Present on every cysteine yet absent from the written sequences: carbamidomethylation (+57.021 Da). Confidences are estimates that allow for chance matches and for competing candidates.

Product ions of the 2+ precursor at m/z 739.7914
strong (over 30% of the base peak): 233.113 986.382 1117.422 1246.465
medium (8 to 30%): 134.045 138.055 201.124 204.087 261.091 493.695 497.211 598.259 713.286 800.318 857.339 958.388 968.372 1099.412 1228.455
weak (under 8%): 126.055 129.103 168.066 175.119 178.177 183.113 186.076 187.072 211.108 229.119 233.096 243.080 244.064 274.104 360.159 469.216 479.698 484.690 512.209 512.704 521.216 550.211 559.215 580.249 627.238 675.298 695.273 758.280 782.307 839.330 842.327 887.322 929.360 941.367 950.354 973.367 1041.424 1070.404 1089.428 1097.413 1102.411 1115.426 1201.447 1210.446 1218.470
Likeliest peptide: GSSQHTDSGEMEVD - 0.99
Modified residues: none
Protein: Heat shock 70 kDa protein 4L (Hspa4l, P48722)
Residues: 825-838
Residues whose order the peaks leave open: G1-H5
Peak annotations: 134.05 -> y1 +D, 233.11 -> y2 +V, 497.21 -> b5, 598.26 -> b6 +T, 713.29 -> b7 +D, 800.32 -> b8 +S, 857.34 -> b9 +G, 986.38 -> b10 +E, 493.70 -> b10^2, 1117.42 -> b11 +M, 559.22 -> b11^2, 1246.47 -> b12 +E, 580.25 -> b6-H2O, 695.27 -> b7-H2O, 782.31 -> b8-H2O, 839.33 -> b9-H2O, 968.37 -> b10-H2O, 484.69 -> b10-H2O^2, 1099.41 -> b11-H2O, 550.21 -> b11-H2O^2, 1228.46 -> b12-H2O, 469.22 -> a5, 958.39 -> a10, 1089.43 -> a11, 1218.47 -> a12, 187.07 -> int(GE), 201.12 -> int(EV-CO), 211.11 -> int(EV-H2O), 229.12 -> int(EV), 233.10 -> int(EM-CO), 243.08 -> int(EM-H2O), 261.09 -> int(EM), 274.10 -> int(SGE), 360.16 -> int(MEV)

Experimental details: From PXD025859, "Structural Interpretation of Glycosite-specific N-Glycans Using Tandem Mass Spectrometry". The study develops StrucGP, an algorithm for interpreting site-specific N-glycan structures on intact glycopeptides from tandem mass spectra. Intact glycopeptides from mouse brain, Drosophila cells and a mixture of four standard glycoproteins were analysed, using different combinations of desalting and enrichment columns and exoglycosidase digestions (sialidase, fucosidase, hexosaminidase, galactosidase) to validate the structure assignments. Digestion: trypsin. Fragment spectra were generated by HCD and measured on Orbitrap Fusion Lumos.